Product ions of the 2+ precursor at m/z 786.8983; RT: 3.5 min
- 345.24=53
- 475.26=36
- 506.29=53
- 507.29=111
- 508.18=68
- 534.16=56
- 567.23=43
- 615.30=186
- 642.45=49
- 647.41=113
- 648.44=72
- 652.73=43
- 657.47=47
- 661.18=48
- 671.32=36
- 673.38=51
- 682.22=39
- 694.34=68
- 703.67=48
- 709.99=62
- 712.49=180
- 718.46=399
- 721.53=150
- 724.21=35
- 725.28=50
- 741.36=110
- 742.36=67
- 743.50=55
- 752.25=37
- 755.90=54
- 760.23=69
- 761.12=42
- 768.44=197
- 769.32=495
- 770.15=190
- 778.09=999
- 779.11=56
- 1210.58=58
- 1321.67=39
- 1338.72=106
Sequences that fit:
- HPQKEAENQHNKI - 0.90
Chemical formula: C66H105N23O22
Precursor mass error: +1.0 ppm
Backbone bonds with an ion: 4 of 12
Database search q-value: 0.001
Species: Homo sapiens
Termini: one end was not made by the enzyme
Annotation: 345.24 b3-H2O, 673.38 b6-H2O, 712.49 b12-H2O 2+, 718.46 y12 2+, 721.53 b12 2+, 778.09 p-H2O 2+, 1210.58 y10, 1321.67 y11-NH3, 1338.72 y11

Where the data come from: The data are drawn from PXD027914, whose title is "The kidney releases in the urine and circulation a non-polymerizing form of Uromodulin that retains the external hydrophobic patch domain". Sample origin: Homo sapiens. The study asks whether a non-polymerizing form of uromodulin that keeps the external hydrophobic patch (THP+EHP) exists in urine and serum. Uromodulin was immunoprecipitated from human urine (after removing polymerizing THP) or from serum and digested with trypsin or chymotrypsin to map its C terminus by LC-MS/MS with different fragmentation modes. Sample details: method: Orbitrap Fusion Lumos, chymotrypsin digest, CID. Peptides were produced with chymotrypsin as the protease. Fragmented by CID. Expect fragment mass errors of up to 0.5 m/z.